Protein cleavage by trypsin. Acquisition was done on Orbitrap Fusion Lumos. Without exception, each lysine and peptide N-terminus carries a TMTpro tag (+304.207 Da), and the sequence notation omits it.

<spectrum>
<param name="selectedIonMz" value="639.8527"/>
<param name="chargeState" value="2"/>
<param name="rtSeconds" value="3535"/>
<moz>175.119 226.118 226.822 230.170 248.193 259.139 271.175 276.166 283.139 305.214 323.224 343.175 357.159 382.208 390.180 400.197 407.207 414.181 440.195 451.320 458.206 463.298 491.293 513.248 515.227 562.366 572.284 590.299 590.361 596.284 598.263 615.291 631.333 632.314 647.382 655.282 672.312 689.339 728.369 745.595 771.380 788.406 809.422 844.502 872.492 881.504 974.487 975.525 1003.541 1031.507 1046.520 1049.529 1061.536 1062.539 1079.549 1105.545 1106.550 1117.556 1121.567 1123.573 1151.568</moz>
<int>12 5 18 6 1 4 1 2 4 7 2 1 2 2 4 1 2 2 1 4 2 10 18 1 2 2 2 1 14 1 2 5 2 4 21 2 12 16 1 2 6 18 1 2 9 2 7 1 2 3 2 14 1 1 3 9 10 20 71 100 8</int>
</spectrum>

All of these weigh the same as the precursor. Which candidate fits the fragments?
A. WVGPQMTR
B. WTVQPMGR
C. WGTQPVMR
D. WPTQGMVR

A: WVGPQMTR.

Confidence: 0.99
Identified fragments: y1 at 175.12 | y2-NH3 at 259.14 | y2 at 276.17 | internal GPQ at 283.14 | intact tag at 305.21 | internal PQM at 357.16 | internal VGPQ at 382.21 | y3-NH3 at 390.18 | y3 at 407.21 | internal GPQM at 414.18 | internal PQMT at 458.21 | a1 at 463.30 | b1 at 491.29 | a2 at 562.37 | b2 at 590.36 | y5-NH3 at 615.29 | prec-NH3++ at 631.33 | y5 at 632.31 | b3 at 647.38 | y6-NH3 at 672.31 | y6 at 689.34 | y7-NH3 at 771.38 | y7 at 788.41 | a5 at 844.50 | b5 at 872.49 | b6 at 1003.54